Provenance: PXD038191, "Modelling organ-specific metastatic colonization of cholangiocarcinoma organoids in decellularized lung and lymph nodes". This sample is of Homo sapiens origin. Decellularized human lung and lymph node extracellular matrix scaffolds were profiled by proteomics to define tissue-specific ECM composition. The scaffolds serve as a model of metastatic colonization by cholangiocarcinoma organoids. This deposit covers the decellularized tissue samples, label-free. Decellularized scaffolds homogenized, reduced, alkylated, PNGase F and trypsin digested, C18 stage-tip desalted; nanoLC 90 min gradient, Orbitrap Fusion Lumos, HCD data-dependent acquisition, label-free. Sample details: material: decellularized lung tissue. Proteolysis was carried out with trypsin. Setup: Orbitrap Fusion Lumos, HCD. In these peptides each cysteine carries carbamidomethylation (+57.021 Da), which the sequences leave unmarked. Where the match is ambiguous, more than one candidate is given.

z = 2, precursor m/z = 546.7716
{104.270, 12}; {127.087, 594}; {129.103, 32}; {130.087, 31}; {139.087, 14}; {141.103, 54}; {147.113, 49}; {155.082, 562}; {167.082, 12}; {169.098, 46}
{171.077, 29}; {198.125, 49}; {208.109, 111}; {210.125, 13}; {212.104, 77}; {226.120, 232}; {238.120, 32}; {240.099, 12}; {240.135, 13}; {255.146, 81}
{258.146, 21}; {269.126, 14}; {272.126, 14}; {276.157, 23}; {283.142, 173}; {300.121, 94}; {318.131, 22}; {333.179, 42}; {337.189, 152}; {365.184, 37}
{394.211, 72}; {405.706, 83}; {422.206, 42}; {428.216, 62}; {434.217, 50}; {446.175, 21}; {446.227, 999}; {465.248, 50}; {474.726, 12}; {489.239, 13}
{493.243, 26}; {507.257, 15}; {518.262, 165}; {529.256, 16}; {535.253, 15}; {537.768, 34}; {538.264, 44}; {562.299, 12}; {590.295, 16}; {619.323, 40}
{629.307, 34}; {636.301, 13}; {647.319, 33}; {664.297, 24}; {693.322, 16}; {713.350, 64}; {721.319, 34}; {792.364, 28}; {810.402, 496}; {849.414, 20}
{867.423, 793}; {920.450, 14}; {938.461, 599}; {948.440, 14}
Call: QPGPEGPPGEK
Chance of being right: 65%
Other candidates: QPGEPGPPGEK (10%)
Precursor neutral mass: 1091.529 Da
Fragment annotation for the leading candidate: 147.11 is y1, 276.16 is y2, 333.18 is y3, 713.35 is y7, 810.40 is y8, 405.71 is y8++, 867.42 is y9, 434.22 is y9++, 226.12 is b2, 283.14 is b3, 129.10 is y1-H2O, 130.09 is y1-NH3, 258.15 is y2-H2O, 849.41 is y9-H2O, 208.11 is b2-H2O, 198.13 is a2, 255.15 is a3, 537.77 is parent-H2O++, 538.26 is parent-NH3++, 535.25 is internal PGPEGP